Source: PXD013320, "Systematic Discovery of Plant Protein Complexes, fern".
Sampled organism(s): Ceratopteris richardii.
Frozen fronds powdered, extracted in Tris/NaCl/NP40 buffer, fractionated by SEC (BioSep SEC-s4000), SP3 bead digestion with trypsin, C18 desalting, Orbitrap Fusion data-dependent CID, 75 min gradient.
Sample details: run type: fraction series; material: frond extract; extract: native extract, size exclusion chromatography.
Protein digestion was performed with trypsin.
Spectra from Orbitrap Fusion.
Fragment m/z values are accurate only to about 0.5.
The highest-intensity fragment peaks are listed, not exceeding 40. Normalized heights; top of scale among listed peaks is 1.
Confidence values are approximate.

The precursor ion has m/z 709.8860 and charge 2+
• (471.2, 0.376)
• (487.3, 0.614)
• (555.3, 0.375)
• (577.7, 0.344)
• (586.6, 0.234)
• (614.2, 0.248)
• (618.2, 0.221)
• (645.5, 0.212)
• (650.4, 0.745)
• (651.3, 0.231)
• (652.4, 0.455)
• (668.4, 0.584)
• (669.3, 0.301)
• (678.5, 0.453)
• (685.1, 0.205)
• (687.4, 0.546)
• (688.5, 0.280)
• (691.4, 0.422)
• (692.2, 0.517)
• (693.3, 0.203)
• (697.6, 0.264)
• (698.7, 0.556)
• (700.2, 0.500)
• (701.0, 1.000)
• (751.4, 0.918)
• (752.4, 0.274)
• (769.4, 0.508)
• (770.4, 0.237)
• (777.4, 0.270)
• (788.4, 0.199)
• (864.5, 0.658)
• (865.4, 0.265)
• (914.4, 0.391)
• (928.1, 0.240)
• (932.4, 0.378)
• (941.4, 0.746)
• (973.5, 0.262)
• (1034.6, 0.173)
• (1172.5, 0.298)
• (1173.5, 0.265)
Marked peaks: y5 (487.3) | y6 +Y (650.4) | y7 +T (751.4) | y8 +I (864.5) | y10 +GL (1034.6) | b6 (555.3) | b7 +I (668.4) | b8 +T (769.4) | b9 +Y (932.4) | prec-H2O^2 (701.0) | y6 13C (651.3) | b7 13C (669.3) | y7 13C (752.4) | b8 13C (770.4) | y8 13C (865.4)
Peptide: ALEAGLITYPTGGR, probability 90%
Modified residues: none; Chemical formula: C63H103N17O20; Theoretical neutral mass: 1417.7565 Da; Cleavages seen: 5 of 13; Source protein: ASPIC/UnbV domain-containing protein (KP509_34G023300, A0A8T2QK29); Location: 232-245; Taxon: Ceratopteris richardii; Neutral mass: 1417.757 Da; Residues the ladder does not order: A1-A4, G5-L6, P10-R14